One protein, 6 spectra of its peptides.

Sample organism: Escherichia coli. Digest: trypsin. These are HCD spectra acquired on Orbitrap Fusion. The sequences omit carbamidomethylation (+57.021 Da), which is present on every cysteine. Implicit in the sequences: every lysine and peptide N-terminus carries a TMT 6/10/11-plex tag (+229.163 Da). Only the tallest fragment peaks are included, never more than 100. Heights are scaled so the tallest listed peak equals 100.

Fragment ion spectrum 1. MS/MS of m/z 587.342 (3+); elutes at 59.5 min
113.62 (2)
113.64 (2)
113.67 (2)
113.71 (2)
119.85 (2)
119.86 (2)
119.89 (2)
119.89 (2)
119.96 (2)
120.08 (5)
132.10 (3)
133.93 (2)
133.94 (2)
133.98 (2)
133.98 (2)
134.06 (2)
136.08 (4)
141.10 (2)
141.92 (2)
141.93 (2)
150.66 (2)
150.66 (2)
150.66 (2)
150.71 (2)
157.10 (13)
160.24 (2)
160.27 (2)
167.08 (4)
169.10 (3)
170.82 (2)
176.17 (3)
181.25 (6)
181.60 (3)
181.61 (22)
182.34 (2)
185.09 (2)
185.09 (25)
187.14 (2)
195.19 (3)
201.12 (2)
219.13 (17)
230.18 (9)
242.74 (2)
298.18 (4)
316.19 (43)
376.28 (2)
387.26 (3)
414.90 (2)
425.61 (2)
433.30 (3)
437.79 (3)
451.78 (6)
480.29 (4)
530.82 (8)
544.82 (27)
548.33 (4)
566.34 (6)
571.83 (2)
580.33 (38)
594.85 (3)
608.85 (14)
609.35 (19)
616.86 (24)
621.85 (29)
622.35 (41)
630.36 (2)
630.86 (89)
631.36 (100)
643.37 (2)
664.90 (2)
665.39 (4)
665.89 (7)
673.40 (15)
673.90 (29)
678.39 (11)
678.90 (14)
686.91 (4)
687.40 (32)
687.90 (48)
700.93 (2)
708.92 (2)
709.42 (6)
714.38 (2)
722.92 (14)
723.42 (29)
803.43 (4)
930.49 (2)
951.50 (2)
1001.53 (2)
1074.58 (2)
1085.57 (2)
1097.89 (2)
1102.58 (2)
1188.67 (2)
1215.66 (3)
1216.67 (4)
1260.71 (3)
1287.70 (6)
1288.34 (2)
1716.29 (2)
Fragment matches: b7²⁺ isotope (631.36), b7²⁺ (630.86), b8²⁺ isotope (687.90), y3 (316.19), b7-H2O²⁺ isotope (622.35), b6²⁺ (580.33), b8²⁺ (687.40), b7-H2O²⁺ (621.85), b5²⁺ (544.82), y2 (219.13), b9²⁺ (722.92), b8-NH3²⁺ (678.90), b8-H2O²⁺ (678.39), b3²⁺ (451.78), b4²⁺ (480.29), y3-H2O (298.18), b7 (1260.71), b2²⁺ (387.26), y1 (132.10), y2-H2O (201.12)
ID: WKEGEATLAPSL - 99%

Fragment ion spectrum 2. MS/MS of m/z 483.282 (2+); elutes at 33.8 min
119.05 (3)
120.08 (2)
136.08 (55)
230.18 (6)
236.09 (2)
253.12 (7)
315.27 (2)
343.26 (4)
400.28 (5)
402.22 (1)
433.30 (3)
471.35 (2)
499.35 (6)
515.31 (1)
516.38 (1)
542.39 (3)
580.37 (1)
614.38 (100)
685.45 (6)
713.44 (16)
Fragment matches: b4 (614.38), immonium Y (136.08), b5 (713.44), y2 (253.12), b3 (499.35), a5 (685.45), b2 (400.28), b1 (343.26), a1 (315.27), a3 (471.35)
ID: LGVDVYA - 95%

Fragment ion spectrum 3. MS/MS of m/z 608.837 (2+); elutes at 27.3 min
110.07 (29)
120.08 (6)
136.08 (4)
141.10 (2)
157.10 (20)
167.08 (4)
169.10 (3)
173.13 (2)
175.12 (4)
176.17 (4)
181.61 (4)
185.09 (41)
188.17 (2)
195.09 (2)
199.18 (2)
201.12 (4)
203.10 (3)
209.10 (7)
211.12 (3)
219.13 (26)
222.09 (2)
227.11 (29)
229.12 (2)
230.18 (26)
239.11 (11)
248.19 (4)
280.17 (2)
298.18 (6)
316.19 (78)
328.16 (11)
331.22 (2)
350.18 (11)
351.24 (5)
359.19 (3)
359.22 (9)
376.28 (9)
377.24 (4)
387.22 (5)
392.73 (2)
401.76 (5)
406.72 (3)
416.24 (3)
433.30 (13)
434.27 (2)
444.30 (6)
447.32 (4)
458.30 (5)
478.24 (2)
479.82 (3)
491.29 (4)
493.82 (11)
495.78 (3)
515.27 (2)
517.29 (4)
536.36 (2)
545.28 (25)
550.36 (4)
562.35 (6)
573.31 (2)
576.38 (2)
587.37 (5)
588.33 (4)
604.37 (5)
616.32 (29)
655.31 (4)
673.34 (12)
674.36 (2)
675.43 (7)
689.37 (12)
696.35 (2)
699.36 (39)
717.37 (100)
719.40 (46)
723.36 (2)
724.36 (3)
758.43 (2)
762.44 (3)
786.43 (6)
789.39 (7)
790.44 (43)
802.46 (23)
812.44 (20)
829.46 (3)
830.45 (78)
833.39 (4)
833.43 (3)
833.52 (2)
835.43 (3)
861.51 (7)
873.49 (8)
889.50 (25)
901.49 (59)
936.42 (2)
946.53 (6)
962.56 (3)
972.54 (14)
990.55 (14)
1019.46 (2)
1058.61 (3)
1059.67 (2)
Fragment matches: b5 (717.37), b6 (830.45), y3 (316.19), b7 (901.49), internal PS (185.09), b5-H2O (699.36), b4 (616.32), y2 (219.13), b3 (545.28), a6 (802.46), internal PS-CO (157.10), b6-H2O (812.44), a5 (689.37), b1 (359.22), a7 (873.49), y3-H2O (298.18), y4 (387.22), internal PS-H2O (167.08), a3 (517.29), a4 (588.33), y2-H2O (201.12), b2 (416.24), internal AP (169.10), a1 (331.22), internal AP-CO (141.10)
ID: EGEATLAPSL - 99%

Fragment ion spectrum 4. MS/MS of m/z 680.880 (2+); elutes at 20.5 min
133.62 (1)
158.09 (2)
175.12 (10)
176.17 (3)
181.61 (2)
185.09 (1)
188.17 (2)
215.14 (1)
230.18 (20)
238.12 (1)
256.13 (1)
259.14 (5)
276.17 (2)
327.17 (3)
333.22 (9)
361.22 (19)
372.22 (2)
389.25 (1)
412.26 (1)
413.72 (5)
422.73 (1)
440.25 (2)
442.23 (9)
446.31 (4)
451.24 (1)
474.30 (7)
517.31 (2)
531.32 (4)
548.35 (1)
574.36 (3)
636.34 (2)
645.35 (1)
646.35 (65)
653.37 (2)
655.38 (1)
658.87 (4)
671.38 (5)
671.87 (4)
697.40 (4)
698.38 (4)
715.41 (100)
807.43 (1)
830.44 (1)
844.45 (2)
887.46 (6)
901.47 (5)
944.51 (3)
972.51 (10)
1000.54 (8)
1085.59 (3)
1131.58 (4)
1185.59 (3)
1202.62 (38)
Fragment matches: y7 (715.41), b4 (646.35), b1 (361.22), y1 (175.12), b8 (972.51), a1 (333.22), y10 (1000.54), b2 (474.30), y9 (887.46), b7 (901.47), y2-NH3 (259.14), y7-NH3 (698.38), y7-H2O (697.40), b3 (531.32), prec-H2O²⁺ (671.87), a2 (446.31), internal PTGA (327.17), b9 (1085.59), a8 (944.51), internal PTGAL (440.25), y1-NH3 (158.09), y3-NH3 (372.22), y5 (517.31), y2 (276.17), b6 (844.45), y8 (830.44), internal LT (215.14), y3 (389.25), internal PTG-H2O (238.12), internal PTG (256.13)
ID: MIGDPTGALTR - 99%

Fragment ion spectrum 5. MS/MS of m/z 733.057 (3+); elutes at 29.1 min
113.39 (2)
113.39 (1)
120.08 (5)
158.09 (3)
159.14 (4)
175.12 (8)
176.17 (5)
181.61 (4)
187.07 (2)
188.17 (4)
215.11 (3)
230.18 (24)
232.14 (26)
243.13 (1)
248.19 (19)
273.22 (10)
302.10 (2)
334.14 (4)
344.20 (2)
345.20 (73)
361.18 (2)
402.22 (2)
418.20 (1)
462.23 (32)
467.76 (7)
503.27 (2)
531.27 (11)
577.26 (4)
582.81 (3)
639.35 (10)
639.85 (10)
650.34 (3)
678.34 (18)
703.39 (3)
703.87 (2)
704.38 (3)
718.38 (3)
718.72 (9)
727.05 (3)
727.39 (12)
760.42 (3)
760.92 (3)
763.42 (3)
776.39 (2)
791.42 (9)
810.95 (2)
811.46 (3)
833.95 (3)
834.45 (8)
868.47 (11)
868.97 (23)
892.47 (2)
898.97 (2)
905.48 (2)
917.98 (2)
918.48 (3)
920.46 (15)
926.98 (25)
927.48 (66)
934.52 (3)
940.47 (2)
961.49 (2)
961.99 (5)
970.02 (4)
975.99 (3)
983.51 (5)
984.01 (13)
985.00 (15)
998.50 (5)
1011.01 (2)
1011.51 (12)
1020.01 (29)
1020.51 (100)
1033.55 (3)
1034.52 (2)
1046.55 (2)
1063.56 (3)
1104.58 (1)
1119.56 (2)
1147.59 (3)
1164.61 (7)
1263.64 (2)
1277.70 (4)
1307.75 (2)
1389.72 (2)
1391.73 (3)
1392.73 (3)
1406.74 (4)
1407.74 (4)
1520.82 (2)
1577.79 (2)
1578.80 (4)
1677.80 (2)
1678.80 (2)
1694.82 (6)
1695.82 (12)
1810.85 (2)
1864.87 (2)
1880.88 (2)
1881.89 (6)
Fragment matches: b1 (345.20), y4 (462.23), y2 (232.14), y14²⁺ (926.98), b11²⁺ isotope (868.97), b4 (678.34), b6 (920.46), prec-NH3³⁺ (727.39), b11²⁺ (868.47), b3 (531.27), y9²⁺ isotope (639.85), y9²⁺ (639.35), b5 (791.42), y1 (175.12), y6²⁺ (467.76), y8 (1164.61), b13²⁺ (983.51), immonium F (120.08), y5 (577.26), y10 isotope (1407.74), y10 (1406.74), y9 (1277.70), internal GEF (334.14), y11²⁺ isotope (760.92), a4 (650.34), y14-H2O²⁺ isotope (918.48), b10²⁺ isotope (811.46), y12²⁺ (833.95), y8²⁺ (582.81), y8-NH3 (1147.59), y11²⁺ (760.42), y2-NH3 (215.11), internal TEKD (703.39), y1-NH3 (158.09), y10²⁺ isotope (704.38), prec-H2O³⁺ (727.05), a5 (763.42), b7 (1033.55), y6 (934.52), y7 (1063.56), a3 (503.27), y10-NH3 (1389.72), a6 (892.47), y10²⁺ (703.87), y3 (361.18), b10²⁺ (810.95), y14-H2O²⁺ (917.98), b9 (1263.64), internal GE (187.07), b2 (402.22), internal IE (243.13)
ID: N(deam)GEFIEITEKDTEGR - 99%

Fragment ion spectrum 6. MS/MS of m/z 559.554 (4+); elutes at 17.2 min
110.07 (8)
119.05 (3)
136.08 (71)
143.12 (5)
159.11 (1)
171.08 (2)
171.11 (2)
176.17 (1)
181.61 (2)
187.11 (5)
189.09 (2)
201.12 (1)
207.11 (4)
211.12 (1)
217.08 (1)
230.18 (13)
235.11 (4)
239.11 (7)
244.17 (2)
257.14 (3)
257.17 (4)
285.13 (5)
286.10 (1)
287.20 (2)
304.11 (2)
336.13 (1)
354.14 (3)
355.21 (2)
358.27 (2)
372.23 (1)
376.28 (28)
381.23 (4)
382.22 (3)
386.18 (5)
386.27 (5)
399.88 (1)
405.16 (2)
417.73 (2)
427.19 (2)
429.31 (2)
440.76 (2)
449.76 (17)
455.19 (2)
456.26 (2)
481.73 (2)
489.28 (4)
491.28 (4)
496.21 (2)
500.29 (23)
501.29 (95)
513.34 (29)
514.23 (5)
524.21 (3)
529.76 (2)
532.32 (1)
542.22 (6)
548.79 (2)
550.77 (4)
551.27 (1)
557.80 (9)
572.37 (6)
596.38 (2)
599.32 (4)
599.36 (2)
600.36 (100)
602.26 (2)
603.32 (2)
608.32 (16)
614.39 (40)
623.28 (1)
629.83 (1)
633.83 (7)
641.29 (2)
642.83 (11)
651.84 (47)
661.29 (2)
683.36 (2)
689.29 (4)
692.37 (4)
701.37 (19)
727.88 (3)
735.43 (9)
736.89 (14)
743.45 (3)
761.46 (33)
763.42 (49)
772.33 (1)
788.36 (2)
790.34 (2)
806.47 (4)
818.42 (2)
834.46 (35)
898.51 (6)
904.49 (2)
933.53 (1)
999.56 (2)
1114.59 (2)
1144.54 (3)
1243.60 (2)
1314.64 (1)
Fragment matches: b4 (600.36), b3 (501.29), immonium Y (136.08), b5 (763.42), y9²⁺ (651.84), y3 (614.39), b6 (834.46), y4 (761.46), y2 (513.34), y1 (376.28), y6²⁺ (500.29), y10²⁺ (701.37), y5²⁺ (449.76), y8²⁺ (608.32), y11²⁺ (736.89), y9-H2O²⁺ (642.83), y7²⁺ (557.80), a5 (735.43), immonium H (110.07), internal TH (239.11), y5 (898.51), a4 (572.37), internal VS (187.11), b2 (386.27), internal AV-CO (143.12), internal HF (285.13), internal THF (386.18), y10-H2O²⁺ (692.37), y4²⁺ (381.23), a6 (806.47), y6-H2O²⁺ (491.28), internal YA-CO (207.11), y8-H2O²⁺ (599.32), internal YA (235.11), y2²⁺ (257.17), y11-H2O²⁺ (727.88), internal DTH (354.14), y4-H2O (743.45), internal HF-CO (257.14), y5-H2O²⁺ (440.76), internal ST (189.09), y7-H2O²⁺ (548.79), a2 (358.27), internal AV (171.11), internal ST-H2O (171.08), y6 (999.56), internal TDTH (455.19), y12²⁺ (818.42), y3-H2O (596.38), internal STDT (405.16), y7 (1114.59), b1 (287.20), internal STD (304.11), internal TH-CO (211.12), internal VS-CO (159.11), internal STD-H2O (286.10), internal TD (217.08), b7 (933.53), y4-H2O²⁺ (372.23), internal DTH-H2O (336.13)
ID: GVDVYAVSTDTHFTHK - 99%

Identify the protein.
Alkyl hydroperoxide reductase C (ahpC, P0AE10).

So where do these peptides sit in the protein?
NGEFIEITEKDTEGR (18-32), LGVDVYA (64-70), GVDVYAVSTDTHFTHK (65-80), MIGDPTGALTR (96-106), WKEGEATLAPSL (170-181), EGEATLAPSL (172-181).

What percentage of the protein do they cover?
Coverage by residue: 55 of 187 (29%).